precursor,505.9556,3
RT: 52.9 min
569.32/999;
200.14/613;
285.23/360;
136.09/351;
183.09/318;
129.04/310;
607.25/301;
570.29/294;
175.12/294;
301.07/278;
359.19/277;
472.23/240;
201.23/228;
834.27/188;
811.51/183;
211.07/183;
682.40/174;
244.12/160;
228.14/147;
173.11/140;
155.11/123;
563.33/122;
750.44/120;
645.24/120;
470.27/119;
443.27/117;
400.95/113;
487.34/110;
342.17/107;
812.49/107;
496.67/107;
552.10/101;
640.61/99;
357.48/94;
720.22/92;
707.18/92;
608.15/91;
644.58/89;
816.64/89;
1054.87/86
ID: NLYADKEIPLALR, almost certain
Elemental formula: C69H114N18O20; Matched intensity: 60%; Cleavages seen: 9 of 12; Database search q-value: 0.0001; Neutral mass: 1514.845 Da; Order not fixed by the main ion series: N1-L2, A4-D5, A11-L12
Peak annotations:
ion	m/z
y1	175.12
y3	359.19
y4	472.23
y5	569.32
y5^2	285.23
y6	682.40
y7	811.51
y8^2	470.27
y10^2	563.33
y11^2	645.24
b2	228.14
b7	834.27
b2-17	211.07
a2	200.14
y3-17 or y6^2	342.17
imm(Y)	136.09
y5+i	570.29
y7+i	812.49

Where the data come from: Organism: Xenopus laevis. Conditions of this sample: material: egg extract; extract: biotinylated H3.3 N-terminal tail peptide pull-down, streptavidin beads. The digesting enzyme was trypsin. Run on Orbitrap Fusion, fragmented with HCD. Expect fragment mass errors of up to 0.5 m/z.